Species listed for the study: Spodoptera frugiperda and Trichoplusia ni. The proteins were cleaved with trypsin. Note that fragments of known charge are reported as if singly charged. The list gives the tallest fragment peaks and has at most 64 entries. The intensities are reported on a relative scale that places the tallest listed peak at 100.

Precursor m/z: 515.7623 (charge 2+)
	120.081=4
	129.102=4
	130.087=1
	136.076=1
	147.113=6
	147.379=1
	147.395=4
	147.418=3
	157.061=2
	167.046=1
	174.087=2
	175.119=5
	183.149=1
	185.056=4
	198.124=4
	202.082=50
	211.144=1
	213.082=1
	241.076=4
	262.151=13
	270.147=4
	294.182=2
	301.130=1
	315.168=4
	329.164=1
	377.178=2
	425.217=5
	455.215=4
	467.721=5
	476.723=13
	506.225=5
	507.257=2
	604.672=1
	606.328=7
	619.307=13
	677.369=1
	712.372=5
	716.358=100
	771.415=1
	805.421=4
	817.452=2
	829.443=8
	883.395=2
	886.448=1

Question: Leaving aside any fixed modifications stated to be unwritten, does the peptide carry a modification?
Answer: The answer is no.

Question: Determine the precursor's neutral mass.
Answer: By the relation M = (m/z − 1.00728) × 2, M is 1029.510 Da.

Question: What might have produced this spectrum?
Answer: SNLPLEDSR (prob. 99%)

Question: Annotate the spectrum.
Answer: 175.119 -> y1; 262.151 -> y2; 377.178 -> y3; 506.225 -> y4; 619.307 -> y5; 716.358 -> y6; 829.443 -> y7; 202.082 -> b2; 315.168 -> b3; 185.056 -> b2-NH3; 174.087 -> a2; 183.149 -> int. LP-CO; 211.144 -> int. LP; 455.215 -> int. PLED

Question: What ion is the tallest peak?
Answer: m/z 716.358 is due to y6, that is, the last 6 residues (PLEDSR), charge 1+.